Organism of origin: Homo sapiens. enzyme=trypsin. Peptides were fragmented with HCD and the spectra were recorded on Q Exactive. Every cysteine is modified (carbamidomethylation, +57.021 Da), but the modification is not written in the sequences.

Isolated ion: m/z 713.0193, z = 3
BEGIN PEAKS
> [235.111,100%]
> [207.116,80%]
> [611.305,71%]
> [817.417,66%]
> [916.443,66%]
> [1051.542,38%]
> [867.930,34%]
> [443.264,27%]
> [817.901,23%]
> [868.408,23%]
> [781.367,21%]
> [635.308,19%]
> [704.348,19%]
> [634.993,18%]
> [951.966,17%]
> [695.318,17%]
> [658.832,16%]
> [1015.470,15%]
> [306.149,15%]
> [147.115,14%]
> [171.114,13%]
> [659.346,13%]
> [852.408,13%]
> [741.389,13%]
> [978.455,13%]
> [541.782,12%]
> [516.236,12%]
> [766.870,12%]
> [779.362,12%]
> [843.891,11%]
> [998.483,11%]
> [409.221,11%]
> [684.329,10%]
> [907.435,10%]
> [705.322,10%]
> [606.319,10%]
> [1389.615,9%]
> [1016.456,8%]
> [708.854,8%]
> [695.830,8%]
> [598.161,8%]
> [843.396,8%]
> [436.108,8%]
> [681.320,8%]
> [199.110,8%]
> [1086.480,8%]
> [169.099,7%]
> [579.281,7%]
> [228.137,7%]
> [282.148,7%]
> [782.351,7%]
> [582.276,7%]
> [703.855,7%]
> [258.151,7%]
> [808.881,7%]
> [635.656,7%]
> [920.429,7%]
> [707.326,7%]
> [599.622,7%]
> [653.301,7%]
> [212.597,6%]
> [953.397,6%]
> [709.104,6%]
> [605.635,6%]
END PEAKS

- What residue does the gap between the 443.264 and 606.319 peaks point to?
  The two peaks differ by 163.055; this matches tyrosine (Y), residue mass 163.063.

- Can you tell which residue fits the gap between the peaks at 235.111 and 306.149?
  Observed difference: 71.038. Matching residue: alanine (A). Residue mass: 71.037.

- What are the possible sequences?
  AYAPTTTDHQPHPNYPAQK 99%

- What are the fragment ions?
  147.115 y1+, 443.264 y4+, 606.319 y5+, 817.417 y7+, 409.221 y7++, 1051.542 y9+, 658.832 y11++, 766.870 y13++, 867.930 y15++, 916.443 y16++, 951.966 y17++, 235.111 b2+, 306.149 b3+, 1086.480 b10+, 258.151 y2-NH3+, 808.881 y14-NH3++, 907.435 y16-H2O++, 207.116 a2+, 707.326 precursor-NH3+++, 169.099 AP internal, 171.114 PT-CO internal, 199.110 PT internal, 516.236 PTTTD internal

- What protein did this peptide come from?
  Isoform 6 of MYND-type zinc finger-containing chromatin reader ZMYND8 (ZMYND8, Q9ULU4-6), residues 960 to 978 (not unique: other genes encoding it, 3).